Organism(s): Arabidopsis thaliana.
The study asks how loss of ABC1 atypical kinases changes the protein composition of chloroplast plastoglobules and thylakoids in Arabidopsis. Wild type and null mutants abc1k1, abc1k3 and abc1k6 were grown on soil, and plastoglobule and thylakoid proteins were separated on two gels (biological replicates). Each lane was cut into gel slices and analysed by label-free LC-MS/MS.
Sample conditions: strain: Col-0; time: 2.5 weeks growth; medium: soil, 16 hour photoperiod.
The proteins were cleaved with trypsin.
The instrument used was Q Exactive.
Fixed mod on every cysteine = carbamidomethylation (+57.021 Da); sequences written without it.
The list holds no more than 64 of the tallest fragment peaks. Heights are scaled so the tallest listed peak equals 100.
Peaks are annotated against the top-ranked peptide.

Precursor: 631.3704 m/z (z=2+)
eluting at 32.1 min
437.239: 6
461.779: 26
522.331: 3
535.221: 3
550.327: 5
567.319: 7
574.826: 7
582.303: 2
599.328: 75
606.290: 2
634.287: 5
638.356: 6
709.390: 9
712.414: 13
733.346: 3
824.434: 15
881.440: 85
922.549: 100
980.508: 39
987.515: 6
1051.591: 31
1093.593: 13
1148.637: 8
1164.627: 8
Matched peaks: 599.328 y6, 712.414 y7, 922.549 y9, 461.779 y9^2+, 1051.591 y10, 1148.637 y11, 574.826 y11^2+, 437.239 b4, 550.327 b5, 582.303 y6-NH3, 522.331 a5
Candidates, best first:
1. IPEPLIPQAGAR (0.99)
Molecular formula: C57H96N16O16
Error: +5.7 ppm
Intensity explained: 58%
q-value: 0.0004
Observed mass: 1260.726 Da
Residues whose order the peaks leave open: P7-R12
Apparently also in the isolation window: VALVGDAAGYVTK (2+, m/z 632.35): 567.319 y5, 638.356 y6, 709.390 y7, 881.440 y9, 980.508 y10, 1093.593 y11, 1164.627 y12